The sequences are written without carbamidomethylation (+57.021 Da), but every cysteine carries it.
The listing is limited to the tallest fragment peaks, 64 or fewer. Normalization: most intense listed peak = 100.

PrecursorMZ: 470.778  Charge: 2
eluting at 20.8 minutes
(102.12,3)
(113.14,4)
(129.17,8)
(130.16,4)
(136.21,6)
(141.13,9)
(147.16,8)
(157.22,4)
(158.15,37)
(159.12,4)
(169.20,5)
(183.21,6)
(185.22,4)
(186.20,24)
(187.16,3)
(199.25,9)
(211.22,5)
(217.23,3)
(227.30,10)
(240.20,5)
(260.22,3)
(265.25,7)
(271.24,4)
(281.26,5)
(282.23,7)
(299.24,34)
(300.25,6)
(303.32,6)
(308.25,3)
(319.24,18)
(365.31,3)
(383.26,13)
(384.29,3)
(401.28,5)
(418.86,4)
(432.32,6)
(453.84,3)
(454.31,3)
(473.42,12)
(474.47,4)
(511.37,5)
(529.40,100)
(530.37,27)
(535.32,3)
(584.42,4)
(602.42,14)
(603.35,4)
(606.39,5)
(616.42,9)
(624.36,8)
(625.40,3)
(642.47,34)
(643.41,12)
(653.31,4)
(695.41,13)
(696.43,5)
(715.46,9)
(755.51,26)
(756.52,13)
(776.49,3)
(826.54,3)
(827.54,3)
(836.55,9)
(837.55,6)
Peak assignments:
y1+	147.16
y3+	319.24
y4+	432.32
y5+	529.40
y5++	265.25
y6+	642.47
y7+	755.51
y8+	826.54
b2+	186.20
b3+	299.24
y1-H2O+	129.17
y5-H2O+	511.37
y6-H2O+	624.36
b2-NH3+	169.20
b3-H2O+	281.26
b3-NH3+	282.23
b8-H2O+	776.49
a2+	158.15
a3+	271.24
y5+ isotope	530.37
y6+ isotope	643.41
y7+ isotope	756.52
Candidate peptides:
1) NALIPIGDK (confidence 99%)
PTMs: none
Molecular formula: C42H73N11O13
Theoretical neutral mass: 939.5389 Da
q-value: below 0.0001
From protein: Uncharacterized protein (Nmar_1397, A9A3N1)
Measured neutral mass: 939.541 Da
Residues the ladder does not order: G7-D8

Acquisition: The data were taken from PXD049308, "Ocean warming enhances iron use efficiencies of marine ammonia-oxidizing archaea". The sample material stems from Nitrosopumilus maritimus SCM1. Proteins were cut into peptides with trypsin. Spectra from Orbitrap Fusion. Low-resolution MS/MS; allow 0.5 m/z on fragment masses.